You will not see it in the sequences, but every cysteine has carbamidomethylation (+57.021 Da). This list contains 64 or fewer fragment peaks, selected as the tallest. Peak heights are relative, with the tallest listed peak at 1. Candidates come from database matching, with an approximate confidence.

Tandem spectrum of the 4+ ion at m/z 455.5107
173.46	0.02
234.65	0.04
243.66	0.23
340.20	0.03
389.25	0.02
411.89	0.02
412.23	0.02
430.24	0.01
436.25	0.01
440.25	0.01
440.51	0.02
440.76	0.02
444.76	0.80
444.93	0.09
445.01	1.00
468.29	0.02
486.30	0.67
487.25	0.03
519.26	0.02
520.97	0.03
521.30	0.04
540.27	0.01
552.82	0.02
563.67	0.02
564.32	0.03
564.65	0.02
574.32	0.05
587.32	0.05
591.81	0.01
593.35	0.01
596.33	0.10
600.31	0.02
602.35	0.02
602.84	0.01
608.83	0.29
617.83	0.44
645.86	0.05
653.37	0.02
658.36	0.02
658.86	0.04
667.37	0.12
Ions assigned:
389.25	y3 +NKK
486.30	y4 +P
243.66	y4(2+)
444.93	y11(3+)
520.97	y13(3+) +LD
563.67	y14(3+) +K
487.25	b4
574.32	b9(2+)
617.83	b10(2+) +S
412.23	b10(3+)
667.37	b11(2+) +V
468.29	y4-H2O
608.83	b10-H2O(2+)
658.36	b11-H2O(2+)
658.86	b11-NH3(2+)
340.20	int. PNK
521.30	y13(3+) iso1
Best match: [+43.0058]-SKLDFLRPFSVPNKK
Chance of being right: 80%
Runners-up: something else (20%)
Neutral mass: 1818.014 Da

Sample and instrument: Taxonomy: Mus musculus. enzyme=trypsin. The instrument in this experiment was LTQ Orbitrap Elite; ions were fragmented by CID.